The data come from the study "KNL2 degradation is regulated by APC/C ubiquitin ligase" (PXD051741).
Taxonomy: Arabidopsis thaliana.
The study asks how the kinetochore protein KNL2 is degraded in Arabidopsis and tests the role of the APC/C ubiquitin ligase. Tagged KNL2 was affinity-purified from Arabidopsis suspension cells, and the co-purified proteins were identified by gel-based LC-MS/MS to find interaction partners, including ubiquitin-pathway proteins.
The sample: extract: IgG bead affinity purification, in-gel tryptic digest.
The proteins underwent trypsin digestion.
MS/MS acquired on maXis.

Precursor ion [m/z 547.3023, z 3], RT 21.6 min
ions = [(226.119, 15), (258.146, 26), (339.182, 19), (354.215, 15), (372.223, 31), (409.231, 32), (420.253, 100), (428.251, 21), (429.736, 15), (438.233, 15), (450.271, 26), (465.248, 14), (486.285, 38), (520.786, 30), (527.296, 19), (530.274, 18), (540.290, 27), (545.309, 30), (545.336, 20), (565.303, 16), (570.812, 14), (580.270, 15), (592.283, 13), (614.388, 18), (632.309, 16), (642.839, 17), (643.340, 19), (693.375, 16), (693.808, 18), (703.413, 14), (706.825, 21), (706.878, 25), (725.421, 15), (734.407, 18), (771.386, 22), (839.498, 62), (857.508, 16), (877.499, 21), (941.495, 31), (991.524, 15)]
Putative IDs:
- TASGIAVVAVM(ox)SKPHR, highly likely
PTMs: oxidation on M11
Elemental formula: C70H122N22O21S
Calculated monoisotopic mass: 1638.8876 Da
Precursor error: -1.5 ppm
Backbone bonds with an ion: 5 of 15
Order not fixed by the main ion series: T1-A2, S3-V7, A9-V10, M11-K13, P14-R16
Explained peaks: y3 (409.23), y9++ (520.79), y14++ (734.41), y6 (771.39), y8-CH4SO (877.50), y8 (941.50)